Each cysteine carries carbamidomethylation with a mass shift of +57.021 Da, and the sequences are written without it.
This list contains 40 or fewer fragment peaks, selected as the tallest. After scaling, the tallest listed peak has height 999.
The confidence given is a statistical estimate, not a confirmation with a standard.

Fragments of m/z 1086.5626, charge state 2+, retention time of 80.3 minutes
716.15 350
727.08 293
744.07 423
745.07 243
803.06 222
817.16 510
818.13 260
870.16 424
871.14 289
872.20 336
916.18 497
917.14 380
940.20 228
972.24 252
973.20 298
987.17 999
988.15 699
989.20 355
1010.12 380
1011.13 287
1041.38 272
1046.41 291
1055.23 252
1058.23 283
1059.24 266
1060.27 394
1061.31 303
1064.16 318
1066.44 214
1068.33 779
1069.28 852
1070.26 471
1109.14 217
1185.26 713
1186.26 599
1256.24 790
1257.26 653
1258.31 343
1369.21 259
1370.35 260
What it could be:
1) VDCPLFAIAVPGDFNGGVPVK (35%)
2) LSDGNSAVSGSPLAVPTVEMIK (5%)
3) another sequence or form (60%)
More than one peptide fits the precursor and some of the fragments.
Observed mass: 2171.111 Da
What each peak is for the first candidate:
y8+ 817.16
y10+ 989.20
y12+ 1185.26
y13+ 1256.24
b7+ 803.06
b8+ 916.18
b9+ 987.17
y10-NH3+ 972.24
y8+ M+1 818.13
b9+ M+1 988.15
y12+ M+1 1186.26
y13+ M+1 1257.26

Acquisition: Proteolysis: trypsin. MS/MS fragmentation: CID. Fragments were measured at unit resolution, so match them within 0.5 m/z.